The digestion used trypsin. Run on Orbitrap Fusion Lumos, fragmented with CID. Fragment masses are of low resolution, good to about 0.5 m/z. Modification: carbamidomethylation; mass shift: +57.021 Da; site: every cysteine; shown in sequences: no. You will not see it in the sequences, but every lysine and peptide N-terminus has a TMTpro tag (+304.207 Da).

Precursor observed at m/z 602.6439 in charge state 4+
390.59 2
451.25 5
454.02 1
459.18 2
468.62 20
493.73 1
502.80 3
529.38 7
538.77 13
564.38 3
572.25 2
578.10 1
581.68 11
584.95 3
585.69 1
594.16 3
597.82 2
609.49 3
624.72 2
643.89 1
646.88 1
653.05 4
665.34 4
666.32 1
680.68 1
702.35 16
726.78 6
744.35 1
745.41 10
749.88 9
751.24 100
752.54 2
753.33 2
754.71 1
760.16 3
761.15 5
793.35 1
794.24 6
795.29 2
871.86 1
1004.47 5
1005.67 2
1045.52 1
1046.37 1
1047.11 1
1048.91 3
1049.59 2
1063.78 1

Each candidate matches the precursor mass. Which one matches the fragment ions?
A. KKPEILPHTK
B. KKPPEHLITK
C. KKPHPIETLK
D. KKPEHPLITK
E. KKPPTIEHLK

It is C, KKPHPIETLK. Matched b and y ion counts: 5 for A, 7 for B, 16 for C, 7 for D and 5 for E.

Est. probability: 99%
Fragment matches: 751.24 (b5^2); 702.35 (b4^2); 538.77 (b6^3); 581.68 (b7^3); 794.24 (y4); 1004.47 (y6); 451.25 (y1); 665.34 (y3); 564.38 (y2); 502.80 (y6^2); 795.29 (y4 13C); 1005.67 (y6 13C); 666.32 (y3 13C)